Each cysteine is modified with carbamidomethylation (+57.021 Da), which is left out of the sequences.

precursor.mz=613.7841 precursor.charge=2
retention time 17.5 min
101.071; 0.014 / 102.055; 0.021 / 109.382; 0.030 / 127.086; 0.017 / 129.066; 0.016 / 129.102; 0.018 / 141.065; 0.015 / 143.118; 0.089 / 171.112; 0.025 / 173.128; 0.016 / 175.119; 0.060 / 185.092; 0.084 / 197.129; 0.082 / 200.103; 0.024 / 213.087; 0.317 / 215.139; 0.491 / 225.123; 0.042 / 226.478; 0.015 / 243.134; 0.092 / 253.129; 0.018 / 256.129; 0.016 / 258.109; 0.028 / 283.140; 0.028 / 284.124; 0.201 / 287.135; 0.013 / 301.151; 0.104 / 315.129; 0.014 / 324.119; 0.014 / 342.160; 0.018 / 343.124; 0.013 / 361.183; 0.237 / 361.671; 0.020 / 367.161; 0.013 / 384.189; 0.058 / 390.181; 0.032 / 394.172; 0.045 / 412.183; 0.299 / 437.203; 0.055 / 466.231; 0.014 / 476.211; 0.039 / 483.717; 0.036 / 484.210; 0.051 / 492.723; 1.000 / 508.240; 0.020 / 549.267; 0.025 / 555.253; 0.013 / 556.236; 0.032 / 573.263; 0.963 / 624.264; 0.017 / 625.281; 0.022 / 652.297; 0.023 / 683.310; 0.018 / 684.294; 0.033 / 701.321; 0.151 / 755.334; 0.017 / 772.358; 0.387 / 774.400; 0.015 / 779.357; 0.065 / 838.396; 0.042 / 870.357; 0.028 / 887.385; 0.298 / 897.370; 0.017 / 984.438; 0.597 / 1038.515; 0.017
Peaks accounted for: 101.071 [Q immonium], 102.055 [a(1)], 175.119 [y(1)], 185.092 [internal PD-CO], 200.103 [internal AQ], 213.087 [internal PD], 215.139 [a(2)], 225.123 [b(2)-H2O], 243.134 [b(2)], 284.124 [internal PDA], 287.135 [y(5)²⁺], 315.129 [internal DAQ], 342.160 [y(6)-H2O²⁺], 361.183 [y(3)], 412.183 [internal PDAQ], 437.203 [b(4)-H2O], 476.211 [y(4)], 483.717 [y(9)-H2O²⁺], 484.210 [y(9)-NH3²⁺], 492.723 [y(9)²⁺], 508.240 [b(5)-H2O], 549.267 [y(10)²⁺], 555.253 [y(5)-H2O], 556.236 [y(5)-NH3], 573.263 [y(5)], 624.264 [internal PDAQPD], 683.310 [y(6)-H2O], 684.294 [y(6)-NH3], 701.321 [y(6)], 755.334 [y(7)-NH3], 772.358 [y(7)], 870.357 [y(8)-NH3], 887.385 [y(8)], 984.438 [y(9)]
What it could be:
1) ELPDAQPDGER (confidence 99%)
Precursor mass error: -3.1 ppm; Backbone bonds with an ion: 9 of 10; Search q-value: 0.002

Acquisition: Digestion enzyme: trypsin. MS/MS on Orbitrap Exploris 480, fragmentation by HCD.